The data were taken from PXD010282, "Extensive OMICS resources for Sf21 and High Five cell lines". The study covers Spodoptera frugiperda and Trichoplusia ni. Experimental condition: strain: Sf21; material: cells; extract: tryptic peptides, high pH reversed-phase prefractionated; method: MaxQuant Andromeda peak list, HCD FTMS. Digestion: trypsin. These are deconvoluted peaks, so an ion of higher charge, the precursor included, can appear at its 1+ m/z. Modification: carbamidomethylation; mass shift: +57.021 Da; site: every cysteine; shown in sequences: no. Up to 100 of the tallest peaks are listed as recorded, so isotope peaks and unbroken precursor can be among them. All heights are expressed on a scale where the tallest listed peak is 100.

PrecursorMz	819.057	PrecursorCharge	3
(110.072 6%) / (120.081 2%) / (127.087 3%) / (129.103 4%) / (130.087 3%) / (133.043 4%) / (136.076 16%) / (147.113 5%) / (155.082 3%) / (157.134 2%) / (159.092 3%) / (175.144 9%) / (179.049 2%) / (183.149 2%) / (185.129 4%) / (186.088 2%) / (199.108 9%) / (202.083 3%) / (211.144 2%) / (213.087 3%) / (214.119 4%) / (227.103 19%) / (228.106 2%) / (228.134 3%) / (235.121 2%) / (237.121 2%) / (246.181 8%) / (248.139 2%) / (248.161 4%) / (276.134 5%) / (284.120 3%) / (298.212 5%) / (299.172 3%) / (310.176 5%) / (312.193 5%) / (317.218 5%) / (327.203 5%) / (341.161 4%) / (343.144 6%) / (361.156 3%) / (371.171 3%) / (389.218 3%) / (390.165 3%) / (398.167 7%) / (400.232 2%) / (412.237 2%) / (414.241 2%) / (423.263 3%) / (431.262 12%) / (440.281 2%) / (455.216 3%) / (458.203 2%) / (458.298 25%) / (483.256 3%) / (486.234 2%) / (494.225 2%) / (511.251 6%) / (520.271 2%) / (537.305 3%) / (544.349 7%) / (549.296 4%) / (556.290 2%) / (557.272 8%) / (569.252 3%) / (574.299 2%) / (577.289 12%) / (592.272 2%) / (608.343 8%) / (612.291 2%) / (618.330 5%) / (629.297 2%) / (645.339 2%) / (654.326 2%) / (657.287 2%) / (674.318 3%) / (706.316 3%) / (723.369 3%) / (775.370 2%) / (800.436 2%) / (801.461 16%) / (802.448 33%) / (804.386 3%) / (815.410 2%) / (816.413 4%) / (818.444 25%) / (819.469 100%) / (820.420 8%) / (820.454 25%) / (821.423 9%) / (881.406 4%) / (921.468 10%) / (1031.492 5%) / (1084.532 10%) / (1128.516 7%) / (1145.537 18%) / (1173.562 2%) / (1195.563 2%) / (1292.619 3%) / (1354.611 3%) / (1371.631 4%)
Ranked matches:
1. GPWVHPEIDNPEYTPDANLYK: 0.99
Modifications: none | Theoretical neutral mass: 2454.1492 Da | Matched intensity: 27% | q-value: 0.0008 | Source protein: Calreticulin (LOC118281274, A0A2H1WNA6) | Position in protein: 287-307 | Residues whose order the peaks leave open: G1-P2, V4-H5, P6-D9, P11-E12, T14-P15
Fragment ions: 110.072 (imm(H)), 127.087 (a2), 129.103 (y1-H2O), 130.087 (y1-NH3), 136.076 (imm(Y)), 147.113 (y1), 155.082 (b2), 159.092 (imm(W)), 299.172 (int. ANL), 310.176 (y2), 341.161 (b3), 390.165 (int. PEY), 398.167 (int. PDAN), 423.263 (y3), 455.216 (int. PEID), 511.251 (int. PDANL), 520.271 (y4-NH3), 537.305 (y4), 549.296 (a5), 577.289 (b5), 608.343 (y5), 674.318 (int. PDANLY), 723.369 (y6), 921.468 (y8), 1031.492 (b9), 1084.532 (y9), 1128.516 (b10-NH3), 1145.537 (b10), 1195.563 (y10-H2O), 1292.619 (y11-H2O), 1354.611 (b12-NH3), 1371.631 (b12)